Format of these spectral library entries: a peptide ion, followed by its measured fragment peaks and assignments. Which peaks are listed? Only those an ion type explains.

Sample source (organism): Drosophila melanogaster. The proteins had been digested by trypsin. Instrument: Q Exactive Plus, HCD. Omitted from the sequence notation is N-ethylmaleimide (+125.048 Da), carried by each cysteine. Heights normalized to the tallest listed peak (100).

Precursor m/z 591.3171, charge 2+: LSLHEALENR
[
Mz 84.045 Int 10 immonium E-H2O
Mz 86.097 Int 79 immonium L/I
Mz 87.056 Int 8 immonium N
Mz 102.055 Int 13 immonium E
Mz 110.072 Int 40 immonium H
Mz 173.129 Int 12 a2
Mz 175.119 Int 22 y1
Mz 201.123 Int 56 b2
Mz 251.150 Int 12 int. LH
Mz 289.162 Int 25 y2
Mz 418.204 Int 10 y3
Mz 423.272 Int 14 a4
Mz 434.717 Int 100 y7++
Mz 451.267 Int 14 b4
Mz 491.260 Int 43 y8++
Mz 531.289 Int 14 y4
Mz 534.775 Int 40 y9++
Mz 580.309 Int 16 b5
Mz 582.312 Int 20 parent-H2O++
Mz 582.807 Int 12 parent-NH3++
Mz 602.326 Int 45 y5
Mz 731.368 Int 59 y6
Mz 868.427 Int 32 y7
Mz 981.517 Int 8 y8
]
Certainty: 0.99

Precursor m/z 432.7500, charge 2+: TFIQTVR
[
Mz 72.082 Int 10 immonium V
Mz 74.061 Int 9 a1
Mz 84.045 Int 6 immonium Q-NH3
Mz 86.097 Int 39 immonium L/I
Mz 101.071 Int 8 immonium Q
Mz 120.081 Int 16 immonium F
Mz 175.119 Int 10 y1
Mz 221.129 Int 100 a2
Mz 231.113 Int 2 b2-H2O
Mz 242.150 Int 4 int. IQ
Mz 249.123 Int 37 b2
Mz 274.188 Int 2 y2
Mz 308.693 Int 8 y5++
Mz 375.235 Int 15 y3
Mz 382.226 Int 2 y6++
Mz 485.283 Int 3 y4-H2O
Mz 486.266 Int 3 y4-NH3
Mz 503.294 Int 37 y4
Mz 616.378 Int 63 y5
Mz 763.447 Int 4 y6
]
Certainty: 0.99

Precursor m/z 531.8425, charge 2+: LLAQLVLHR
[
Mz 84.045 Int 7 immonium Q-NH3
Mz 86.097 Int 100 immonium L/I
Mz 101.071 Int 8 immonium Q
Mz 175.119 Int 23 y1
Mz 199.181 Int 61 a2
Mz 200.103 Int 11 int. AQ
Mz 214.155 Int 33 int. QL-CO
Mz 227.175 Int 42 b2
Mz 242.150 Int 10 int. QL
Mz 298.213 Int 9 b3
Mz 312.178 Int 7 y2
Mz 313.187 Int 11 int. LAQ
Mz 374.727 Int 7 y6-NH3++
Mz 418.759 Int 30 y7++
Mz 425.262 Int 19 y3
Mz 426.271 Int 10 b4
Mz 475.302 Int 15 y8++
Mz 524.331 Int 24 y4
Mz 637.415 Int 33 y5
Mz 748.439 Int 7 y6-NH3
Mz 765.474 Int 19 y6
Mz 819.477 Int 26 y7-NH3
Mz 836.510 Int 55 y7
]
Certainty: 0.99

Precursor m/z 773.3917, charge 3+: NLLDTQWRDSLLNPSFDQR
[
Mz 173.129 Int 15 int. SL-CO
Mz 175.119 Int 25 y1
Mz 183.113 Int 21 int. SL-H2O
Mz 200.140 Int 98 a2
Mz 201.124 Int 16 int. SL
Mz 228.134 Int 50 b2
Mz 303.178 Int 53 y2
Mz 341.219 Int 31 b3
Mz 375.184 Int 15 y6++
Mz 652.302 Int 16 y5
Mz 724.369 Int 14 y12++
Mz 749.358 Int 84 y6
Mz 817.407 Int 13 y13++
Mz 863.400 Int 38 y7
Mz 931.962 Int 35 y15++
Mz 976.483 Int 17 y8
Mz 989.476 Int 73 y16++
Mz 1037.505 Int 19 y17-NH3++
Mz 1046.017 Int 100 y17++
Mz 1229.593 Int 11 b10
Mz 1342.677 Int 19 b11
]
Certainty: 0.99

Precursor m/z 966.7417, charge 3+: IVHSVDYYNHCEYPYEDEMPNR
[
Mz 350.219 Int 47 b3
Mz 386.216 Int 16 y3
Mz 437.250 Int 12 b4
Mz 517.255 Int 11 y4
Mz 575.746 Int 22 y9++
Mz 646.298 Int 22 y5
Mz 761.323 Int 15 y6
Mz 793.339 Int 17 b12++
Mz 793.845 Int 19 b12++ isotope
Mz 874.872 Int 26 b13++
Mz 896.026 Int 53 y20+++
Mz 904.356 Int 14 y13++
Mz 1053.431 Int 12 y8
Mz 1124.442 Int 13 y16++
Mz 1150.484 Int 100 y9
Mz 1266.488 Int 12 y19-NH3++
Mz 1275.004 Int 37 y19++
Mz 1313.549 Int 29 y10
Mz 1343.537 Int 24 y20++
Mz 1442.588 Int 18 y11
Mz 1670.640 Int 15 y12
]
Certainty: 0.99

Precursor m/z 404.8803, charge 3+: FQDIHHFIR
[
Mz 84.045 Int 15 immonium Q-NH3
Mz 86.097 Int 60 immonium L/I
Mz 88.040 Int 6 immonium D
Mz 110.072 Int 24 immonium H
Mz 120.081 Int 100 immonium F
Mz 175.119 Int 19 y1
Mz 286.669 Int 10 y4++
Mz 355.198 Int 15 y5++
Mz 366.177 Int 5 int. DIH
Mz 403.230 Int 14 y6-NH3++
Mz 411.740 Int 5 y6++
Mz 435.272 Int 8 y3
Mz 469.254 Int 15 y7++
Mz 524.277 Int 7 y8-H2O++
Mz 524.769 Int 22 y8-NH3++
Mz 572.331 Int 15 y4
Mz 709.390 Int 5 y5
]
Certainty: 0.99